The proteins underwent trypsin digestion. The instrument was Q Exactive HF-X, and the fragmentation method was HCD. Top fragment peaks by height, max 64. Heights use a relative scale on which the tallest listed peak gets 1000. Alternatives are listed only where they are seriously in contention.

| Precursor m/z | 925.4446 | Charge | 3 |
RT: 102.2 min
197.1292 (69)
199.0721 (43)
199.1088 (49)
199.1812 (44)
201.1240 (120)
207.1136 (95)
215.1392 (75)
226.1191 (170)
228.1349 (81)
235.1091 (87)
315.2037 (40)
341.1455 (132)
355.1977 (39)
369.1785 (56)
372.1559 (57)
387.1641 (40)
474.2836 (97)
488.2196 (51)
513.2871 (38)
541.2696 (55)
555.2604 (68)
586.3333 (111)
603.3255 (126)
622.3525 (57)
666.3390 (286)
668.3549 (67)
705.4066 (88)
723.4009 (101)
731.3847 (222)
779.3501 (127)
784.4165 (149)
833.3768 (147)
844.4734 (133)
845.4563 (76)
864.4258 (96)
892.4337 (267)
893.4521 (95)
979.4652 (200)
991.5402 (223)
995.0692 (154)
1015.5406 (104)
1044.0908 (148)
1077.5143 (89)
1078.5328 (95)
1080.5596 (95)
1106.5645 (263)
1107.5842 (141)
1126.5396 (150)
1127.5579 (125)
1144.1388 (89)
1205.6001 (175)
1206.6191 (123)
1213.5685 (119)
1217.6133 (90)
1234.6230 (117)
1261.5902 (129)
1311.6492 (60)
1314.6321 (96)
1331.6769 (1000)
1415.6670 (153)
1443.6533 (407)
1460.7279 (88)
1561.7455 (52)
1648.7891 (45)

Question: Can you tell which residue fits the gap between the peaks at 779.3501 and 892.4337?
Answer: A gap of 113.0836 fits leucine or isoleucine (L/I), residue mass 113.0841.

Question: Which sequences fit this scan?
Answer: TQRDFMLSFSTEPQDFIQEWLR
ID confidence: 99%

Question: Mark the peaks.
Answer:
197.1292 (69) [none]
199.0721 (43) [none]
199.1088 (49) [none]
199.1812 (44) [none]
201.1240 (120) [int LS]
207.1136 (95) [int SF-CO]
215.1392 (75) [none]
226.1191 (170) [int PQ]
228.1349 (81) [none]
235.1091 (87) [int SF]
315.2037 (40) [none]
341.1455 (132) [int PQD]
355.1977 (39) [none]
369.1785 (56) [none]
372.1559 (57) [none]
387.1641 (40) [none]
474.2836 (97) [y3]
488.2196 (51) [none]
513.2871 (38) [none]
541.2696 (55) [none]
555.2604 (68) [b9-NH3 2+]
586.3333 (111) [none]
603.3255 (126) [y4]
622.3525 (57) [none]
666.3390 (286) [y10 2+]
668.3549 (67) [none]
705.4066 (88) [none]
723.4009 (101) [none]
731.3847 (222) [y5]
779.3501 (127) [b6]
784.4165 (149) [none]
833.3768 (147) [none]
844.4734 (133) [y6]
845.4563 (76) [none]
864.4258 (96) [none]
892.4337 (267) [b7]
893.4521 (95) [none]
979.4652 (200) [b8]
991.5402 (223) [y7]
995.0692 (154) [none]
1015.5406 (104) [none]
1044.0908 (148) [none]
1077.5143 (89) [b18-H2O 2+]
1078.5328 (95) [none]
1080.5596 (95) [none]
1106.5645 (263) [y8]
1107.5842 (141) [none]
1126.5396 (150) [b9]
1127.5579 (125) [none]
1144.1388 (89) [none]
1205.6001 (175) [none]
1206.6191 (123) [none]
1213.5685 (119) [b10]
1217.6133 (90) [y9-NH3]
1234.6230 (117) [y9]
1261.5902 (129) [none]
1311.6492 (60) [none]
1314.6321 (96) [b11]
1331.6769 (1000) [y10]
1415.6670 (153) [a12]
1443.6533 (407) [b12]
1460.7279 (88) [y11]
1561.7455 (52) [y12]
1648.7891 (45) [y13]

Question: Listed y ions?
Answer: y3, y4, y5, y6, y7, y8, y9, y10, y11, y12 and y13.

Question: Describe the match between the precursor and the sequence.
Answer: Calc. m/z 925.4463, error -1.8 ppm.

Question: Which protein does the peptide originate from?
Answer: SWI/SNF-related matrix-associated actin-dependent regulator of chromatin subfamily D member 2 (Smarcd2, Q99JR8), residues 452 to 473.